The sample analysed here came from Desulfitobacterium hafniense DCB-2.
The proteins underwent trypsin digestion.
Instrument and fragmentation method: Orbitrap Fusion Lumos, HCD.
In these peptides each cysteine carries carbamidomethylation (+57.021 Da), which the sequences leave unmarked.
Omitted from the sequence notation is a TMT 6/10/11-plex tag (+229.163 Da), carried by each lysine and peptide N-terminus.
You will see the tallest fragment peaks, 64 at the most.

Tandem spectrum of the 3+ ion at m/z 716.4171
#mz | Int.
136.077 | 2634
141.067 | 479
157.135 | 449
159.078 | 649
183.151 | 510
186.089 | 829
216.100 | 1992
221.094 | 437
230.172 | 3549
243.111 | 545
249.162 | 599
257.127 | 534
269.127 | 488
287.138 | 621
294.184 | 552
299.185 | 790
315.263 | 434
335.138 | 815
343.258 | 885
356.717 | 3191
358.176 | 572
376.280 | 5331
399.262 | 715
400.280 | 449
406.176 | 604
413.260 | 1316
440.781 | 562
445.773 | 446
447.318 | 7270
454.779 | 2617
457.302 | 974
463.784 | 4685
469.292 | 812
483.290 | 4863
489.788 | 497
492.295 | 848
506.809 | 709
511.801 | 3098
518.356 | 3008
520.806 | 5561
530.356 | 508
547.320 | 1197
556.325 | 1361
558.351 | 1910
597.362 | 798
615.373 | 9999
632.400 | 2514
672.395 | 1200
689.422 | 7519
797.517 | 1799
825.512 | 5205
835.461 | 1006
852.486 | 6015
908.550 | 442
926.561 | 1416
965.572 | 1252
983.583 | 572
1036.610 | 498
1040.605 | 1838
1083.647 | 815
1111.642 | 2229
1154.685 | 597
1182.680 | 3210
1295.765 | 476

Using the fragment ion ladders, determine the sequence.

Taking the precursor at m/z 716.4171 with its charge of 3+, we get a neutral mass of 2146.229 Da.

y ions: C-terminus first, starting mass water plus a proton (19.018):
y1 376.280: +357.262 = K(+229.16)
y2 447.318: +71.038 = A
y3 518.356: +71.038 = A
y4 632.400: +114.044 = N
y5 689.422: +57.022 = G
y6 852.486: +163.064 = Y
y7 965.572: +113.086 = L/I
y8 1036.610: +71.038 = A
Remaining mass between the last y ion and MH+: 1110.63 = residues not identified by this step

b ladder, starting at 1.007 for a proton, read from the N-terminus:
b1 343.258: +342.251 = L/I with the terminal +229.16
b2 400.280: +57.022 = G
b3 457.302: +57.022 = G
b4 558.351: +101.049 = T
b5 615.373: +57.022 = G
b7 825.512: +210.139 = a mass that would fit L/I + P
b8 926.561: +101.049 = T
b9 983.583: +57.022 = G
b10 1040.605: +57.022 = G
b11 1111.642: +71.037 = A
b12 1182.680: +71.038 = A
b13 1295.765: +113.085 = L/I

Partial sequence: LGGTG[gap 210.139]TGGAALYGNAAK. L stands for leucine or isoleucine, which have the same mass.

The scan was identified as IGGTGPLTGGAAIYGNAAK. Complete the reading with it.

210.139: PL, 210.137 by calculation
The peptide's calculated mass is 2146.215 Da.

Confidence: 0.99
Peak annotations: {"376.280": "y1", "447.318": "y2", "518.356": "y3", "632.400": "y4", "689.422": "y5", "852.486": "y6", "965.572": "y7", "483.290": "y7++", "1036.610": "y8", "343.258": "b1", "400.280": "b2", "457.302": "b3", "558.351": "b4", "615.373": "b5", "825.512": "b7", "926.561": "b8", "983.583": "b9", "1040.605": "b10", "1111.642": "b11", "1182.680": "b12", "1295.765": "b13", "672.395": "y5-NH3", "835.461": "y6-NH3", "597.362": "b5-H2O", "908.550": "b8-H2O", "315.263": "a1", "530.356": "a4", "797.517": "a7", "1083.647": "a11", "1154.685": "a12", "141.067": "GT-H2O internal", "159.078": "GT internal", "186.089": "NA internal", "216.100": "GGT internal", "221.094": "YG internal", "243.111": "GNA internal", "257.127": "NAA internal", "287.138": "TGGA internal", "335.138": "YGN internal", "406.176": "YGNA internal", "136.077": "Imm-Y", "230.172": "intact tag"}